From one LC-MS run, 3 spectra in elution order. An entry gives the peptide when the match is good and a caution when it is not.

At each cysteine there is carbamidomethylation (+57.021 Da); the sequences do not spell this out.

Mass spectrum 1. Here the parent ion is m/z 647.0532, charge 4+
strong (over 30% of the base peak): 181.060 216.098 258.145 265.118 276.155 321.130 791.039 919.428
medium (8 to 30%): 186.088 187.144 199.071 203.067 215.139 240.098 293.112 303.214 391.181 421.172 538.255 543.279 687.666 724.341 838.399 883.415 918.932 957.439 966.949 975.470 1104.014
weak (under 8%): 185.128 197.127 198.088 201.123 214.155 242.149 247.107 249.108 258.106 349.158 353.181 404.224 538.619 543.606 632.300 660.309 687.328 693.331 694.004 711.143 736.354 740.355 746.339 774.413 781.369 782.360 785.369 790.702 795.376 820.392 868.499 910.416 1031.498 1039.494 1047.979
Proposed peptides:
  SQYEQLAEQNRKDAEAWFN[+0.9840]EK (prob. 99%)
Mods: deamidation on N19
Molecular formula: C112H165N31O40
Intensity explained: 59%
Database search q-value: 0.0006
Protein match: Keratin, type I cytoskeletal 10 (KRT10, P13645)
Ion assignments:
276.155 y2
391.181 y3
538.255 y4
724.341 y5
795.376 y6
883.415 y14 2+
918.932 y15 2+
975.470 y16 2+
1039.494 y17 2+
693.331 y17 3+
1104.014 y18 2+
736.354 y18 3+
790.702 y19 3+
216.098 b2
820.392 b7
258.145 y2-H2O
746.339 y12-NH3 2+
910.416 y15-NH3 2+
966.949 y16-NH3 2+
198.088 b2-H2O
199.071 b2-NH3
185.128 internal LA
214.155 internal QL-CO
242.149 internal QL
265.118 internal YE-CO
293.112 internal YE
421.172 internal QYE
919.428 y15 2+ iso1

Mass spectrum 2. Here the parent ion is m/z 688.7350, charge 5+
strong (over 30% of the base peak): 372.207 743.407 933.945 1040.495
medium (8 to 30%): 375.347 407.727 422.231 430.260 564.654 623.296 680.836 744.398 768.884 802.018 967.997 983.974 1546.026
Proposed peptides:
  KNHEEEMLALRGQTGGDVNVEMDAAPGVDLSR with an M+1 precursor (prob. 60%)
  other (prob. 40%)
Ion assignments:
743.407 y7
372.207 y7 2+
407.727 y8 2+
768.884 b13 2+
933.945 b17 2+
1040.495 b19 2+

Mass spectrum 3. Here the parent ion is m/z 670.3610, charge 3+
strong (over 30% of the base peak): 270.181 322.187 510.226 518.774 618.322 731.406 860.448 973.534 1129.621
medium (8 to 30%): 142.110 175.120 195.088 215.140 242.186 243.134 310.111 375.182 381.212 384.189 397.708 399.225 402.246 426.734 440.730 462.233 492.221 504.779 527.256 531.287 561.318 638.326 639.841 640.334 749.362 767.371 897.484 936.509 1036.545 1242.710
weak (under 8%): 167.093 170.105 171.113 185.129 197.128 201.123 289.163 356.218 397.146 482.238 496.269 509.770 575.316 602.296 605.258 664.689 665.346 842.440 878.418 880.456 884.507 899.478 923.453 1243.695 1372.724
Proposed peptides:
  HGDSLKEIK[+27.9949]IEISELNR (prob. 90%)
Mods: formylation on K9
Molecular formula: C86H145N25O30
Intensity explained: 77%
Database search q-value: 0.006
Protein match: Keratin, type II cytoskeletal 2 epidermal (KRT2, P35908)
Ion assignments:
175.120 y1
289.163 y2
402.246 y3
531.287 y4
618.322 y5
731.406 y6
860.448 y7
973.534 y8
1129.621 y9
1242.710 y10
936.509 y16 2+
195.088 b2
310.111 b3
397.146 b4
510.226 b5
638.326 b6
767.371 b7
384.189 b7 2+
880.456 b8
440.730 b8 2+
1036.545 b9
518.774 b9 2+
575.316 b10 2+
639.841 b11 2+
842.440 y7-H2O
899.478 y15-NH3 2+
492.221 b5-H2O
749.362 b7-H2O
375.182 b7-H2O 2+
509.770 b9-H2O 2+
167.093 a2
482.238 a5
664.689 precursor-NH3 3+
201.123 internal SL
215.140 internal EI-CO
242.186 internal LK
243.134 internal EI
270.181 internal IK[+27.9949]
356.218 internal IEI
381.212 internal EIK[+27.9949]-H2O
399.225 internal EIK[+27.9949]

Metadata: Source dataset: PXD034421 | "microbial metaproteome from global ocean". The sample was taken from Escherichia coli. The proteins had been digested by trypsin. Acquisition was done on Q Exactive.